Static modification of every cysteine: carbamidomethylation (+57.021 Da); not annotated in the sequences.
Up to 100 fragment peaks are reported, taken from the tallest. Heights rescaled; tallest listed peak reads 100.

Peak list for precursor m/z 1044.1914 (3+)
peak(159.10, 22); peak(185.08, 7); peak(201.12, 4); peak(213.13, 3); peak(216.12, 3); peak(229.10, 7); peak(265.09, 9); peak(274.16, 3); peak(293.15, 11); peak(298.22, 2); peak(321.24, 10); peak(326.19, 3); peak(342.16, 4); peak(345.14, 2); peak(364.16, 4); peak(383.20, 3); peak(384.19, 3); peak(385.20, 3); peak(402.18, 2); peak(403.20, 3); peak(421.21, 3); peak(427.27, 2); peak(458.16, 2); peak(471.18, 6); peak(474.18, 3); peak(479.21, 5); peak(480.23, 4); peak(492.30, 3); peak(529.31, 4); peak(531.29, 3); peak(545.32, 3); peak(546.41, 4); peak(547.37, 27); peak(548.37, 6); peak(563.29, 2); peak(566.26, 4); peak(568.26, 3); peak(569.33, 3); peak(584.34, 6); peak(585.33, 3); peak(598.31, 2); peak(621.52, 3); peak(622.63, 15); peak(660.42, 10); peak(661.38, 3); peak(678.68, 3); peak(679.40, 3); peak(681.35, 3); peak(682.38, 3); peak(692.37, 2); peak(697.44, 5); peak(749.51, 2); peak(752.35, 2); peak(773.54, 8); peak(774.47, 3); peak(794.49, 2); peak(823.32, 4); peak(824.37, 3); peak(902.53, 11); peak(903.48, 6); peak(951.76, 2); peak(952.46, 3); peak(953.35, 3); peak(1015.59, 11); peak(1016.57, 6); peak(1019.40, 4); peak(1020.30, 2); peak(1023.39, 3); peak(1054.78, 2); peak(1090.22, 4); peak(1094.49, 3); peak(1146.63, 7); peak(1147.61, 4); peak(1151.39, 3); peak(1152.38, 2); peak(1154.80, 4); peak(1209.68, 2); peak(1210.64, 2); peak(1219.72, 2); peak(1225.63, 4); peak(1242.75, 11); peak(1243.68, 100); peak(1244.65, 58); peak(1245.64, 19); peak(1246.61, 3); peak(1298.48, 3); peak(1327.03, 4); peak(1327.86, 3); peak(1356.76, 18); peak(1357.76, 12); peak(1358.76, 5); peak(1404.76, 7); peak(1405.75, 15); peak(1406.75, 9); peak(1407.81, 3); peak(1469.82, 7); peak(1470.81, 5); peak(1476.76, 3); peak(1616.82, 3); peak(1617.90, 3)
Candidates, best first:
- YEWSQEEAAGFTDFLLPMLELIPEK(+8.01)R(+10.01): 99%
PTMs: a heavy SILAC label on K25 and a heavy SILAC label on R26; Formula: C132[13C]12H214N26[15N]6O43S; Theoretical neutral mass: 3129.5488 Da; Matched intensity: 66%; Organism: Homo sapiens; Measured neutral mass: 3129.552 Da
Peak annotations: {"185.08": "y1", "321.24": "y2", "547.37": "y4", "274.16": "y4++", "660.42": "y5", "773.54": "y6", "902.53": "y7", "1015.59": "y8", "1146.63": "y9", "1243.68": "y10", "622.63": "y10++", "1356.76": "y11", "1469.82": "y12", "1090.22": "y19++", "1154.80": "y20++", "293.15": "b2", "479.21": "b3", "566.26": "b4", "823.32": "b6", "952.46": "b7", "1023.39": "b8", "1094.49": "b9", "1151.39": "b10", "1298.48": "b11", "1405.75": "b24++", "529.31": "y4-H2O", "265.09": "a2", "159.10": "Imm-W", "548.37": "y4 M+1", "661.38": "y5 M+1", "774.47": "y6 M+1", "903.48": "y7 M+1", "1016.57": "y8 M+1", "1147.61": "y9 M+1", "1152.38": "b10 M+1", "1244.65": "y10 M+1", "1357.76": "y11 M+1", "1470.81": "y12 M+1"}

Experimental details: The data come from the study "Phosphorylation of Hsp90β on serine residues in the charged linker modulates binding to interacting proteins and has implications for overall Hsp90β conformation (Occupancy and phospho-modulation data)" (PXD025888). Source organism: Homo sapiens. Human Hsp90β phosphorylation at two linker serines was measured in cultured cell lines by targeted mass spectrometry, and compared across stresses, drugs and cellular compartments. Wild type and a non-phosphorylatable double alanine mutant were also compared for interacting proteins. Instrument | Orbitrap Fusion. Fragments were measured at unit resolution, so match them within 0.5 m/z.